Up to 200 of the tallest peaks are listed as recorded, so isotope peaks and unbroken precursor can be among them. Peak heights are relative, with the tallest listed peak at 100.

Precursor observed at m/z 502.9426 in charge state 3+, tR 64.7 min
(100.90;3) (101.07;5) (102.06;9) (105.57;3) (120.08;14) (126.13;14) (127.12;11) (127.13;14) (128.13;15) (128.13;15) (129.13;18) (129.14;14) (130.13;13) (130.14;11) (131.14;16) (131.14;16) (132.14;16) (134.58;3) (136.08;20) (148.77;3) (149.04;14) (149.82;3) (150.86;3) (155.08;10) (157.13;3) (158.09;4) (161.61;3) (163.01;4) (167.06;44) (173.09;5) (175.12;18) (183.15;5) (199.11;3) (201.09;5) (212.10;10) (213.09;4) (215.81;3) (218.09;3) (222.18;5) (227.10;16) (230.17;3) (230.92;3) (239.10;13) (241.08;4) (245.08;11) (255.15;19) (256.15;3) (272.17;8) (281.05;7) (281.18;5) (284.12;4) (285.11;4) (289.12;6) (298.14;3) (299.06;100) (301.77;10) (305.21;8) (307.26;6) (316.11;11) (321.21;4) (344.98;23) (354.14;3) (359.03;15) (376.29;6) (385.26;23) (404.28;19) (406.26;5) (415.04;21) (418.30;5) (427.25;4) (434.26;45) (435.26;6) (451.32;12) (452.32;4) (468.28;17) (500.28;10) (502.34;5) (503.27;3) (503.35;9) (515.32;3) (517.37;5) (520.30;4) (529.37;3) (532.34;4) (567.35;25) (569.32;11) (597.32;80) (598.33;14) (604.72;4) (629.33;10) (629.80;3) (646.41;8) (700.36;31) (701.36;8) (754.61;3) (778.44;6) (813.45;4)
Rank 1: [+304.2071]-EYPIAEDLPR
Chance of being right: 0.99
Also possible: -
Chemical formula: C62[13C]7H108N14[15N]2O21
Monoisotopic mass: 1505.8050 Da
Precursor mass error: +0.6 ppm
Matched intensity: 48%
Bond coverage: 9 of 9
Stretches of unproven order: none
Identified fragments:
| m/z | ion |
|---|---|
| 175.12 | y1 |
| 272.17 | y2 |
| 385.26 | y3 |
| 500.28 | y4 |
| 629.33 | y5 |
| 700.36 | y6 |
| 813.45 | y7 |
| 434.26 | b1 |
| 597.32 | b2 |
| 158.09 | y1-NH3 |
| 255.15 | y2-NH3 |
| 406.26 | a1 |
| 569.32 | a2 |
| 316.11 | int AED |
| 102.06 | imm. E |
| 136.08 | imm. Y |
| 305.21 | cleaved tag |
| 126.13 | tag reporter |
| 127.12 | tag reporter |
| 127.13 | tag reporter |
| 128.13 | tag reporter |
| 128.13 | tag reporter |
| 129.13 | tag reporter |
| 129.14 | tag reporter |
| 130.13 | tag reporter |
| 130.14 | tag reporter |
| 131.14 | tag reporter |
| 131.14 | tag reporter |
| 132.14 | tag reporter |
| 256.15 | y2-NH3 13C |
| 435.26 | b1 13C |
| 598.33 | b2 13C |
| 701.36 | y6 13C |

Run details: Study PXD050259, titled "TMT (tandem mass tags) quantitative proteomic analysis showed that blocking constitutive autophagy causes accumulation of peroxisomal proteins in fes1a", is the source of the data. The origin of the sample is Arabidopsis thaliana. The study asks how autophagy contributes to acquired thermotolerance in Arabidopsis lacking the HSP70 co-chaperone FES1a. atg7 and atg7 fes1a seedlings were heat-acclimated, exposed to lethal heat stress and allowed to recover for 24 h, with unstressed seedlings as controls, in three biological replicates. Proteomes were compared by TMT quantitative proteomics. Conditions of this sample: material: seedlings; medium: MS solid medium. The protease used was trypsin. Run on Q Exactive HF, fragmented with HCD.